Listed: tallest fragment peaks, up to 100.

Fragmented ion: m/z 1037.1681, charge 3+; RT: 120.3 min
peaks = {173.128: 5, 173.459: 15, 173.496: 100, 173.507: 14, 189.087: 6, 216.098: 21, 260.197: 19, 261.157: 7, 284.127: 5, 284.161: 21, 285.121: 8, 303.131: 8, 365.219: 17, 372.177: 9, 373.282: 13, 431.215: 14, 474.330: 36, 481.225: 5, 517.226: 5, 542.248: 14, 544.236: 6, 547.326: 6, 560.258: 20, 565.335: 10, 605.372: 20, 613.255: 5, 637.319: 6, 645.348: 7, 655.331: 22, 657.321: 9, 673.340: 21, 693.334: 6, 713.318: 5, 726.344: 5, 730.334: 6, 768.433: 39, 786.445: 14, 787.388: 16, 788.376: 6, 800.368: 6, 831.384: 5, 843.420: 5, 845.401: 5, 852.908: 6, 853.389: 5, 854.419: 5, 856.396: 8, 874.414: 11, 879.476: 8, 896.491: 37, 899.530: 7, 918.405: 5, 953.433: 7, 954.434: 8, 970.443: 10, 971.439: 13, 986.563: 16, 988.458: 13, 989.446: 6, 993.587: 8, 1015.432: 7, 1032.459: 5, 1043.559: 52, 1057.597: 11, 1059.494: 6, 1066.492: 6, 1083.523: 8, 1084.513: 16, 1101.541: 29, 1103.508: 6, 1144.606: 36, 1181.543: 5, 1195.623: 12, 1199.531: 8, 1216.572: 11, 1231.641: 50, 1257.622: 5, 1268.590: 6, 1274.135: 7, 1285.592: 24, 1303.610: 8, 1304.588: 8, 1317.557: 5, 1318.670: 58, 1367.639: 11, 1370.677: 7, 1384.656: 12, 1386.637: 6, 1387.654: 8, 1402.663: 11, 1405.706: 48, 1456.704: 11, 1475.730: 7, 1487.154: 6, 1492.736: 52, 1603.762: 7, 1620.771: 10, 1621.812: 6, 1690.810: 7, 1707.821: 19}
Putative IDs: {"TSIEELNSNIDSVSQSSSSTFQYMTLLK": "99%"}
Theoretical neutral mass: 3108.4809 Da; Backbone bonds with an ion: 23 of 27; Order not shown by the fragments: T1-S2, I3-E4, S14-Q15, L27-K28
Peak assignments: [(189.087, "b2"), (216.098, "int SQ"), (260.197, "y2"), (284.161, "b3-H2O"), (285.121, "int SQS-H2O"), (303.131, "int SQS"), (372.177, "int IEE"), (373.282, "y3"), (431.215, "b4"), (474.330, "y4"), (542.248, "b5-H2O"), (560.258, "b5"), (605.372, "y5"), (645.348, "a6"), (655.331, "b6-H2O"), (673.340, "b6"), (768.433, "y6"), (787.388, "b7"), (854.419, "y15++"), (856.396, "b8-H2O"), (874.414, "b8"), (879.476, "y7-NH3"), (896.491, "y7"), (970.443, "b9-H2O"), (971.439, "b9-NH3"), (988.458, "b9"), (1043.559, "y8"), (1083.523, "b10-H2O"), (1084.513, "b10-NH3"), (1101.541, "b10"), (1144.606, "y9"), (1199.531, "b11-NH3"), (1216.572, "b11"), (1231.641, "y10"), (1285.592, "b12-H2O"), (1303.610, "b12"), (1318.670, "y11"), (1384.656, "b13-H2O"), (1402.663, "b13"), (1405.706, "y12"), (1492.736, "y13"), (1603.762, "y14-NH3"), (1690.810, "y15-NH3"), (1707.821, "y15")]

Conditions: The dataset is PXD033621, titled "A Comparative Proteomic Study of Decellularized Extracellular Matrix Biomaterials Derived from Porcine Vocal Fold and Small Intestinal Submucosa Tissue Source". The origin of the sample is Sus scrofa. Recorded for this sample: material: vocal fold; treatment: native (not decellularized). Digestion: trypsin. Note that the instrument was Orbitrap Fusion.